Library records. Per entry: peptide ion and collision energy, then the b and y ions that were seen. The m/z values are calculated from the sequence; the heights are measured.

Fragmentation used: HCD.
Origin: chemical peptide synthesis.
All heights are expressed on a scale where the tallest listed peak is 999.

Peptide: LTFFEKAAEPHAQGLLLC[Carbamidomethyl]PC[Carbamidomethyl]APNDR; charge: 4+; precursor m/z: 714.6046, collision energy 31
175.119	104	y1
215.139	43	b2
251.124	41	y4++
286.643	14	y5++
290.146	11	y2
362.207	16	b3
366.658	10	y6++
404.189	28	y3
415.185	514	y7++
495.200	97	y8++
501.242	398	y4
509.276	24	b4
572.279	242	y5
636.325	31	b11++
638.318	40	b5
671.843	24	b12++
732.309	156	y6
735.872	52	b13++
764.383	213	b14++
766.413	25	b6
820.925	360	b15++
829.362	999	y7
837.451	29	b7
877.467	481	b16++
908.488	34	b8
934.009	171	b17++
989.393	60	y8
1014.025	49	b18++
1037.530	71	b9
1271.642	18	b11
1342.679	14	b12

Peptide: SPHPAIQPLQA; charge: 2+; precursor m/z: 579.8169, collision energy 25
218.114	386	y2
322.151	43	b3
331.198	20	y3
366.195	148	b7++
414.722	417	b8++
428.250	376	y4
471.264	271	b9++
490.241	19	b5
535.293	501	b10++
556.309	55	y5
603.325	146	b6
731.383	999	b7
828.436	22	b8
837.483	22	y8
941.520	698	b9

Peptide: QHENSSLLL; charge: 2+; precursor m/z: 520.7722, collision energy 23
132.102	183	y1
245.186	346	y2
266.125	8	b2
342.141	28	b6++
358.270	9	y3
395.167	8	b3
398.683	137	b7++
455.225	152	b8++
509.210	11	b4
596.242	15	b5
683.274	127	b6
796.358	999	b7
909.442	313	b8

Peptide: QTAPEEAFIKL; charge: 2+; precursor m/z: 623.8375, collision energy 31
132.102	131	y1
230.114	294	b2
260.197	719	y2
301.151	112	b3
373.281	153	y3
473.766	773	y8++
520.349	161	y4
558.290	137	b10++
591.386	177	y5
720.429	158	y6
849.472	180	y7
946.524	999	y8
1017.562	400	y9

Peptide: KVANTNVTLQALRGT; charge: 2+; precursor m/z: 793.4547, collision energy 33
120.066	19	y1
228.171	236	b2
299.208	248	b3
333.188	199	y3
413.251	72	b4
446.272	162	y4
514.298	60	b5
517.309	356	y5
535.304	12	b10++
628.341	143	b6
645.368	391	y6
679.873	11	y13++
705.415	71	b13++
727.410	115	b7
729.407	13	y14++
733.926	34	b14++
758.452	373	y7
828.457	44	b8
859.500	999	y8
941.541	48	b9
958.568	421	y9
1069.600	28	b10
1072.611	526	y10
1140.637	11	b11
1173.659	412	y11
1287.702	345	y12
1358.739	578	y13
1457.807	73	y14

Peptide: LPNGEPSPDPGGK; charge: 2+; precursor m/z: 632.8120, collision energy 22
147.113	6	y1
204.134	7	y2
211.144	39	b2
261.156	6	y3
325.187	23	b3
358.208	999	y4
382.208	8	b4
511.251	303	b5
527.744	20	y11++
570.288	23	y6
576.270	272	y12++
695.336	22	b7
754.373	366	y8
883.416	17	y9
907.416	869	b9
940.437	45	y10
1054.480	61	y11
1118.511	6	b12